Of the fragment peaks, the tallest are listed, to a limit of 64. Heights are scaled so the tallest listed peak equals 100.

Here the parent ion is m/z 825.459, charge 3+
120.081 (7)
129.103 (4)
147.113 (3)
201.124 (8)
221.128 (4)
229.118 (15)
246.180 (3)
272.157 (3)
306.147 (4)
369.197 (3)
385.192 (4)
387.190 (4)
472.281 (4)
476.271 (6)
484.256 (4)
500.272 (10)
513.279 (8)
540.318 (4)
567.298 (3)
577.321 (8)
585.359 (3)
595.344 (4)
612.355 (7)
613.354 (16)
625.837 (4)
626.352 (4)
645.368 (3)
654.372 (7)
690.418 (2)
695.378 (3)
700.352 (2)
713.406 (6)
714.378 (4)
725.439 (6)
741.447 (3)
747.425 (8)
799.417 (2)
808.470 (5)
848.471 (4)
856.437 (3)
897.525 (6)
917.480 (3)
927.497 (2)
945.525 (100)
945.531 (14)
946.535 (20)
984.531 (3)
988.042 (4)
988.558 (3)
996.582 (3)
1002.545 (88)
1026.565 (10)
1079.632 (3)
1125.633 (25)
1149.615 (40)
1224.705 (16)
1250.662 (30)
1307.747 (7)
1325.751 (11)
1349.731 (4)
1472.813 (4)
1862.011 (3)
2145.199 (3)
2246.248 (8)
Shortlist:
- VETGIIKPGMVVTFGPTGLTTEVK	99%
Mods: none
Theoretical neutral mass: 2473.3502 Da
Matched intensity: 82%
Protein match: Elongation factor 1-alpha (CEY00_Acc25930, A0A2R6PQC0)
Species: Actinidia chinensis
Residues whose order the peaks leave open: V1-E2, P8-M10, G18-L19, T21-E22
Fragment assignments:
120.081 (7) "immonium F"
129.103 (4) "y1-H2O"
147.113 (3) "y1"
201.124 (8) "a2"
221.128 (4) "?"
229.118 (15) "b2"
246.180 (3) "y2"
272.157 (3) "?"
306.147 (4) "internal TFG"
369.197 (3) "?"
385.192 (4) "internal PGMV"
387.190 (4) "b4"
472.281 (4) "?"
476.271 (6) "y4"
484.256 (4) "internal PGMVV"
500.272 (10) "b5"
513.279 (8) "?"
540.318 (4) "?"
567.298 (3) "?"
577.321 (8) "y5"
585.359 (3) "a6"
595.344 (4) "b6-H2O"
612.355 (7) "?"
613.354 (16) "b6"
625.837 (4) "y12++"
626.352 (4) "?"
645.368 (3) "?"
654.372 (7) "b13-H2O++"
690.418 (2) "?"
695.378 (3) "?"
700.352 (2) "?"
713.406 (6) "?"
714.378 (4) "?"
725.439 (6) "?"
741.447 (3) "b7"
747.425 (8) "y7"
799.417 (2) "?"
808.470 (5) "?"
848.471 (4) "y8"
856.437 (3) "?"
897.525 (6) "?"
917.480 (3) "?"
927.497 (2) "?"
945.525 (100) "y9"
945.531 (14) "?"
946.535 (20) "y9 isotope"
984.531 (3) "y10-H2O"
988.042 (4) "y19++"
988.558 (3) "?"
996.582 (3) "?"
1002.545 (88) "y10"
1026.565 (10) "b10"
1079.632 (3) "?"
1125.633 (25) "b11"
1149.615 (40) "y11"
1224.705 (16) "b12"
1250.662 (30) "y12"
1307.747 (7) "b13-H2O"
1325.751 (11) "b13"
1349.731 (4) "y13"
1472.813 (4) "b14"
1862.011 (3) "y18"
2145.199 (3) "y21"
2246.248 (8) "y22"

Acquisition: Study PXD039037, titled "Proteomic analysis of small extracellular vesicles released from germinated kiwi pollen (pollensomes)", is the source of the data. Sample organism: Actinidia chinensis. Sample conditions: material: extracellular vesicles from pollen; treatment: germinated pollen; medium: germination medium (10% sucrose, boric acid, calcium nitrate). Peptides were generated by digestion with trypsin. Run on TripleTOF 6600.